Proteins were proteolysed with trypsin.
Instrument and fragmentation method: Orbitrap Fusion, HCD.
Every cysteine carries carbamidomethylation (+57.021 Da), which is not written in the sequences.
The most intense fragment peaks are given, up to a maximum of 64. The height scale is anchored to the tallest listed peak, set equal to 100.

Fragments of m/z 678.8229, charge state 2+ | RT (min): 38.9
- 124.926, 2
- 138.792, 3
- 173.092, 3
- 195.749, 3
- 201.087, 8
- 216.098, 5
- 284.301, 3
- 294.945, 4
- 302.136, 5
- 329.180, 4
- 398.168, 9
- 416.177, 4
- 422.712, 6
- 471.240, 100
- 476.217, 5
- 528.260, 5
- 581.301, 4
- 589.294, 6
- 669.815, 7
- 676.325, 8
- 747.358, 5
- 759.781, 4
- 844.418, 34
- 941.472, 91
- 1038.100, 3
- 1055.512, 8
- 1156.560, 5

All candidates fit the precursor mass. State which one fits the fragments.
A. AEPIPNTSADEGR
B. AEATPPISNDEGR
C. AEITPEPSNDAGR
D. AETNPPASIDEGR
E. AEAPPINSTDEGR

AETNPPASIDEGR (D).

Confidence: confident
Peak identities: {"y5": 589.294, "y6": 676.325, "y7": 747.358, "y8": 844.418, "y8^2": 422.712, "y9": 941.472, "y9^2": 471.240, "y10": 1055.512, "y10^2": 528.260, "y11": 1156.560, "b2": 201.087, "b3": 302.136, "b4": 416.177, "b4-H2O": 398.168, "a2": 173.092, "precursor-H2O^2": 669.815, "internal TN": 216.098}